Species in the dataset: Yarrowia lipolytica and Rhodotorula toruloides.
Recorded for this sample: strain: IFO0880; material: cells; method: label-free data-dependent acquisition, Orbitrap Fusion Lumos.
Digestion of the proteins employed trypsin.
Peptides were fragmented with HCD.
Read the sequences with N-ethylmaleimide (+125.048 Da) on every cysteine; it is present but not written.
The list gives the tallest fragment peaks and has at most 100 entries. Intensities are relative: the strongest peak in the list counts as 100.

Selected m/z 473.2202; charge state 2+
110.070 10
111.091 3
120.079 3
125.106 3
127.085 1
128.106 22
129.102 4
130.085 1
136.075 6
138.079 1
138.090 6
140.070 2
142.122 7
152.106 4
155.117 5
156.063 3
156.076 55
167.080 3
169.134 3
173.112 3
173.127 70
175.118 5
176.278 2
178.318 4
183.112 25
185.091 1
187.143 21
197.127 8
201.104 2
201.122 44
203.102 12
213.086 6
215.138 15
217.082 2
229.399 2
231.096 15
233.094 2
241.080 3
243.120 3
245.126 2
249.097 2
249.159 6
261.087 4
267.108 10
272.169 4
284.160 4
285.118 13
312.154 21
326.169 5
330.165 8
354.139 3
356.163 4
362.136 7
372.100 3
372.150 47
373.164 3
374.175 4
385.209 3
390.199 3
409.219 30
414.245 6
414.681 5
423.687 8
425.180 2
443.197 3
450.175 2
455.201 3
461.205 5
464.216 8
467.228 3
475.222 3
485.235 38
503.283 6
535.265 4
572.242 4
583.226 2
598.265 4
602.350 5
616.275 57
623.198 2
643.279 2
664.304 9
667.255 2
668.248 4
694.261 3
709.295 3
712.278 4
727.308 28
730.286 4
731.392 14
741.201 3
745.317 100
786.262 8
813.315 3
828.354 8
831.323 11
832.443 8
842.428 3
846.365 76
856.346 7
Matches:
1) VTEMLSEH: firm
Formula: C39H64N10O15S
Monoisotopic mass: 944.4273 Da
Precursor error: -1.6 ppm
Peptide ends: one end was not made by the enzyme
Residues whose order the peaks leave open: none
Explained peaks:
m/z 110.070: imm H
m/z 156.076: y1
m/z 173.127: a2
m/z 183.112: b2-18
m/z 201.122: b2
m/z 203.102: internal-TE-28
m/z 213.086: internal-TE-18
m/z 217.082: internal-SE
m/z 231.096: internal-TE
m/z 243.120: y4^2
m/z 267.108: y2-18
m/z 285.118: y2
m/z 312.154: b3-18
m/z 330.165: b3
m/z 354.139: y3-18
m/z 356.163: internal-EML-18
m/z 362.136: internal-TEM
m/z 372.150: y3
m/z 373.164: y6^2
m/z 374.175: internal-EML
m/z 414.681: y7-18^2
m/z 423.687: y7^2
m/z 443.197: b4-18
m/z 461.205: b4
m/z 464.216: precursor-18^2
m/z 467.228: y4-18
m/z 475.222: internal-TEML
m/z 485.235: y4
m/z 598.265: y5-18
m/z 616.275: y5
m/z 727.308: y6-18
m/z 745.317: y6
m/z 828.354: y7-18
m/z 846.365: y7